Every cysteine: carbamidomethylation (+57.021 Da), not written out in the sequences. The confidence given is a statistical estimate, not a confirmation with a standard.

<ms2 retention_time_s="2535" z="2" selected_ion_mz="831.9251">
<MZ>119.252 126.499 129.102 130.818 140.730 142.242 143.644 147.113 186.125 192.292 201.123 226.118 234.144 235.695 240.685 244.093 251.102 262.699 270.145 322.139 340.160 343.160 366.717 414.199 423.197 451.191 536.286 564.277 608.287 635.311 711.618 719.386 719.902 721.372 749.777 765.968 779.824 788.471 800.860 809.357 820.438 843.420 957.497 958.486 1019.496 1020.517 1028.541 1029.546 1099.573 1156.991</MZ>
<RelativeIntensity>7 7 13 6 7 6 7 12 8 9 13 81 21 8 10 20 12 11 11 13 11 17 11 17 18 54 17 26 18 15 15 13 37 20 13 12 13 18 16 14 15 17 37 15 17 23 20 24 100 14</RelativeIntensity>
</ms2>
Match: [Gln->pyro-Glu]-QNPQIAAHVISEASSK
Confidence in the match: confident
Mods: cyclisation to pyroglutamate on the N-terminus
Molecular formula: C71H115N21O25
Precursor mass error: -1.0 ppm
Share of listed intensity explained: 46%
Cleavages seen: 10 of 15
Protein's organism: Homo sapiens
Precursor neutral mass: 1661.836 Da
Stretches of unproven order: Q1-N2, P3-Q4, S11-S14
Ions assigned:
129.102,y1-H2O
147.113,y1
234.144,y2
340.160,internal NPQ
423.197,a4
451.191,b4
536.286,a5
564.277,b5
608.287,y6
635.311,b6
719.386,y14²⁺
721.372,y7
820.438,y8
957.497,y9
1028.541,y10
1029.546,y10+i
1099.573,y11

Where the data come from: Sample source (organism): Homo sapiens. Method used for fragmentation: HCD.